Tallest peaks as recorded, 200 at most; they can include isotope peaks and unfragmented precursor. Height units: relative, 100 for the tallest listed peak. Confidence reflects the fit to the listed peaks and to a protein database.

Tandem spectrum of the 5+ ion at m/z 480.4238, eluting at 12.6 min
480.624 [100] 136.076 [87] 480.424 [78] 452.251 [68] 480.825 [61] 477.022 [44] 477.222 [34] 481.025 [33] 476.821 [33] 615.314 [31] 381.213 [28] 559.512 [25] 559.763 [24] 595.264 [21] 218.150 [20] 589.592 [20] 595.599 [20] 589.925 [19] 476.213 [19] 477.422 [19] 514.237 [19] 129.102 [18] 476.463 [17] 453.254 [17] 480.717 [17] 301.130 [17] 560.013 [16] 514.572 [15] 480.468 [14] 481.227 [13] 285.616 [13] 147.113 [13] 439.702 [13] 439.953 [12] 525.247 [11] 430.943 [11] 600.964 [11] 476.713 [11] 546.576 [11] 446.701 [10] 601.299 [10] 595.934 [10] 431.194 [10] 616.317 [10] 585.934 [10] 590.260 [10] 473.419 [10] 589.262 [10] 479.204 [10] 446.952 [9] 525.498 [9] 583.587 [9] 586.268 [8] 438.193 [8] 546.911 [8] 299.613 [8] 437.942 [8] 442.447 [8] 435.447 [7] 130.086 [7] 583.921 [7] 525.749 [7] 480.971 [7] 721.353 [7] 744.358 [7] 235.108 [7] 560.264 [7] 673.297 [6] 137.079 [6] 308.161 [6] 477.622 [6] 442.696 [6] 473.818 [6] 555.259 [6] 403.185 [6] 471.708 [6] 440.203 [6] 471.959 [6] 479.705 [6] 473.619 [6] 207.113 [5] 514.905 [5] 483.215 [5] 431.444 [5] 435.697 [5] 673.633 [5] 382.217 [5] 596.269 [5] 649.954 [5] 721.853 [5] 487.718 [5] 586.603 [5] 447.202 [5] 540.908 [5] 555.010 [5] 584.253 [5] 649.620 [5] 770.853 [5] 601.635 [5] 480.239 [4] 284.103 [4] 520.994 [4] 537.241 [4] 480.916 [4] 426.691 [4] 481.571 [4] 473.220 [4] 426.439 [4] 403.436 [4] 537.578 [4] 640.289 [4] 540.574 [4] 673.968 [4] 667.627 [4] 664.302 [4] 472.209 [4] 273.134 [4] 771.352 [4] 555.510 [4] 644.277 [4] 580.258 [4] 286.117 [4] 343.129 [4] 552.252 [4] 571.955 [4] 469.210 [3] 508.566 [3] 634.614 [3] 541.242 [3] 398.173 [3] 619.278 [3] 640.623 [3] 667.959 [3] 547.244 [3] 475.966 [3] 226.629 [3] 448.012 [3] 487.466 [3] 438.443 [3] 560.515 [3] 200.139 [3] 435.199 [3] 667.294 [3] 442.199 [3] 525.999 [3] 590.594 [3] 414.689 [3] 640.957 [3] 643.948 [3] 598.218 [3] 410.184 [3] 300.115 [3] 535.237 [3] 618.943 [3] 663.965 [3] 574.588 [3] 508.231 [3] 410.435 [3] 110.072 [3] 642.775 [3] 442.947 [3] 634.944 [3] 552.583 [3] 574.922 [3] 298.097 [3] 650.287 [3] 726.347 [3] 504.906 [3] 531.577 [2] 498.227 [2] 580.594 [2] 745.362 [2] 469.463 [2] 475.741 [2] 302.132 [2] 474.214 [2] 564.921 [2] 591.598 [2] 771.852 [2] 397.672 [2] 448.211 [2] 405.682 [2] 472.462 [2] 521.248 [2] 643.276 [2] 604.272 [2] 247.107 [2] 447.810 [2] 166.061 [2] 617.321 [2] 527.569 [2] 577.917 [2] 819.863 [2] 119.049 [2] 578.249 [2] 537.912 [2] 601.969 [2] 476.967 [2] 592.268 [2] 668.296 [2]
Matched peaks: 480.624: prec^5+i; 136.076: immonium Y; 480.424: prec^5; 452.251: y4; 480.825: prec^5+2i; 477.022: prec-NH3^5; 477.222: prec-NH3^5+i; 481.025: prec^5+3i; 476.821: prec-H2O^5; 615.314: y5; 381.213: y3; 595.264: b16^3; 218.150: y2; 595.599: b16^3+i; 477.422: prec-NH3^5+2i; 514.237: b14^3; 129.102: y1-H2O; 453.254: y4+i; 301.130: b2; 514.572: b14^3+i; 147.113: y1; 600.964: y17^3; 601.299: y17^3+i; 595.934: b16^3+2i; 616.317: y5+i; 299.613: b4^2; 130.086: y1-NH3; 721.353: y13^2; 744.358: y6; 235.108: int YA; 673.297: b18^3; 137.079: immonium Y+i; 308.161: y5^2; 477.622: prec-NH3^5+3i; 207.113: int YA-CO; 514.905: b14^3+2i; 673.633: b18^3+i; 382.217: y3+i; 596.269: b16^3+3i; 649.954: b17^3+i; 721.853: y13^2+i; 649.620: b17^3; 770.853: b14^2; 601.635: y17^3+2i; 673.968: b18^3+2i; 273.134: a2; 771.352: b14^2+i; 343.129: b5^2; 552.252: b15^3; 571.955: y16^3; 469.210: int YAYA; 398.173: int YAY; 226.629: y4^2; 448.012: y20^5+i; 200.139: y2-H2O; 598.218: b4; 300.115: b4^2+i; 110.072: immonium H; 642.775: b11^2; 552.583: b15^3+i; 298.097: int HC[Carbamidomethyl]; 650.287: b17^3+2i; 726.347: y6-H2O; 745.362: y6+i; 302.132: b2+i; 771.852: b14^2+2i; 448.211: y20^5+2i; 643.276: b11^2+i; 447.810: y20^5; 617.321: y5+2i; 601.969: y17^3+3i
Peptide candidates:
- YHC[Carbamidomethyl]HSGSKPTEKGANEYAYAK | secure
Chemical formula: C104H152N30O34S
Cleavages seen: 13 of 20
Neutral mass: 2397.083 Da

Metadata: Recorded for this sample: run type: standard. Fragmentation: HCD. The peptides are synthetic standards.